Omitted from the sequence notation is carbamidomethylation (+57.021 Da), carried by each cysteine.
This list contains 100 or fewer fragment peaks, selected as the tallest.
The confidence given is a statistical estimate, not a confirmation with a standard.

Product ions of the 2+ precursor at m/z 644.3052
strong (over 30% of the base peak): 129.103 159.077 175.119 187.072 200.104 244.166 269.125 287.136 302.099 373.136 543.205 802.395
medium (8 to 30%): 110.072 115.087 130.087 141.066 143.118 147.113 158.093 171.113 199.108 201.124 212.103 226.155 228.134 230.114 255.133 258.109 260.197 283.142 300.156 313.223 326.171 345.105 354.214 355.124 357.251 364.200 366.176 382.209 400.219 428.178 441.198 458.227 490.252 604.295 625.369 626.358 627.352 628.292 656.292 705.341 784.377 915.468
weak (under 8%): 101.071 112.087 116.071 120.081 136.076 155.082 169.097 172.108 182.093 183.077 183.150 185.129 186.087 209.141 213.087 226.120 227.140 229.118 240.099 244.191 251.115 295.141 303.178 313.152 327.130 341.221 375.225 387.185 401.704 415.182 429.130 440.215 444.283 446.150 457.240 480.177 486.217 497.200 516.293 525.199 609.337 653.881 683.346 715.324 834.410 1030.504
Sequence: ADADLPTNDDIK
Posterior probability: 99%
Mods: none | Elemental formula: C53H86N14O23 | Bond coverage: 10 of 11 | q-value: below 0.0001 | From protein: Histidine--tRNA ligase, mitochondrial (NCU06914, Q7S3D9) | Taxon: Neurospora crassa
Labelled peaks:
802.395,y7
187.072,b2
543.205,int PTNDD
129.103,y1-H2O
373.136,b4
302.099,int DAD
159.077,a2
147.113,y1
258.109,b3
428.178,int PTND
300.156,int ADL
260.197,y2
656.292,int PTNDDI
604.295,y5
130.087,y1-NH3
230.114,a3
355.124,b4-H2O
458.227,a5
705.341,y6
326.171,int DLP
784.377,y7-H2O
345.105,int NDD
490.252,y4
375.225,y3
415.182,int DADL
1030.504,y9
446.150,int TNDD
240.099,b3-H2O
313.152,int PTN
295.141,int PTN-H2O
401.704,y7(2+)
486.217,b5

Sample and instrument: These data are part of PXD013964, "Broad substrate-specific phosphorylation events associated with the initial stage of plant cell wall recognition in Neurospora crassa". The sample was prepared from Neurospora crassa. Recorded for this sample: strain: FGSC 2489; genotype: wild type; medium: Vogel's salts, pre-grown on 2% sucrose; treatment: D-xylose; dose: 2 mM; time: 2 minute. Enzymatic digestion was performed using trypsin. These spectra were measured on Q Exactive.